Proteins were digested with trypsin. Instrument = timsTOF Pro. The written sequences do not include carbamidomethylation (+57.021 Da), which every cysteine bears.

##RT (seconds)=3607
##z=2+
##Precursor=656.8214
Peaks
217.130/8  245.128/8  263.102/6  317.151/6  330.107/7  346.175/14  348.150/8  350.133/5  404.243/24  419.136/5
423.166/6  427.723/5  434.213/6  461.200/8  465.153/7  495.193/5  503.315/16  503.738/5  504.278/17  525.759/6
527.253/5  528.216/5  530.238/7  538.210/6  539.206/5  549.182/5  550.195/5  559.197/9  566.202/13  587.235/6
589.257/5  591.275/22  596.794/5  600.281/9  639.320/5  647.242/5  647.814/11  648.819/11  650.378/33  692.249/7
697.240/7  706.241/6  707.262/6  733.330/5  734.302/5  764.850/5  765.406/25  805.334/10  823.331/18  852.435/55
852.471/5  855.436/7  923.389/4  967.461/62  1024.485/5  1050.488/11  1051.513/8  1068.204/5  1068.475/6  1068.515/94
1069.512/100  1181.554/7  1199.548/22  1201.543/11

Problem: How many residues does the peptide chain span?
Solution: 12 amino acid residues.

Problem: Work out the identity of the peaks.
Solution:
- 245.128: b2
- 346.175: b3
- 350.133: internal SDF
- 404.243: y4
- 419.136: internal TDSD
- 461.200: b4
- 465.153: internal DSDF
- 503.315: y5
- 525.759: y10-H2O++
- 591.275: y11-H2O++
- 600.281: y11++
- 647.814: prec-H2O++
- 650.378: y6
- 765.406: y7
- 852.435: y8
- 967.461: y9
- 1050.488: y10-H2O
- 1068.515: y10
- 1069.512: y10 13C
- 1199.548: y11

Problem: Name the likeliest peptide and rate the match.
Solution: LMTDSDFVSAVK (99%)